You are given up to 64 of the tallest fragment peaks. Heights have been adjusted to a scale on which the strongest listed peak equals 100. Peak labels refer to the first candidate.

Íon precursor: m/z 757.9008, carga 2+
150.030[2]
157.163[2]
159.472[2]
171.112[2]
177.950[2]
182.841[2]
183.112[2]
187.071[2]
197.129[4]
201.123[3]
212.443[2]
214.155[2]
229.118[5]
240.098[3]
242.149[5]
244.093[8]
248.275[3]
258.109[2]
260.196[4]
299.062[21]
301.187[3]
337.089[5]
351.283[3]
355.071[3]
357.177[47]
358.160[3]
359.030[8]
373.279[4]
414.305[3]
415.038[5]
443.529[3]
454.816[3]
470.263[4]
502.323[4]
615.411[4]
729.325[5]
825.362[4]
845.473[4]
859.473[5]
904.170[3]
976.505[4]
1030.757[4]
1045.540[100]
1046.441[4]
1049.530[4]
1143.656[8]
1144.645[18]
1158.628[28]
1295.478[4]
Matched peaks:
260.196: y(2) +LK
373.279: y(3) +L
502.323: y(4) +E
615.411: y(5) +L
859.473: y(7) +DE
1045.540: y(9) +GE
1158.628: y(10) +I
229.118: b(2) +LD
357.177: b(3) +Q
470.263: b(4) +I
201.123: a(2)
171.112: IG internal
187.071: GE internal
214.155: QI-CO internal
242.149: QI internal
244.093: DQ internal
358.160: DEL internal
Leading candidate: LDQIGEDELELLK
ID confidence: very high
Modifications: none | Elemental formula: C66H111N15O25 | Monoisotopic mass: 1513.7876 Da | Intensity explained: 61% | Cleavages seen: 8 of 12 | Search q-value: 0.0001 | Source protein: Thioredoxin domain-containing protein 9 (Txndc9, Q9CQ79) | Protein positions: 36-48

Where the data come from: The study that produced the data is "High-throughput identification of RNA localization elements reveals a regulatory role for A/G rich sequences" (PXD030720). Sample: Mus musculus. Peptides were produced with trypsin as the protease. The mass spectrometer was Q Exactive HF. Note that fragments of known charge are reported as if singly charged.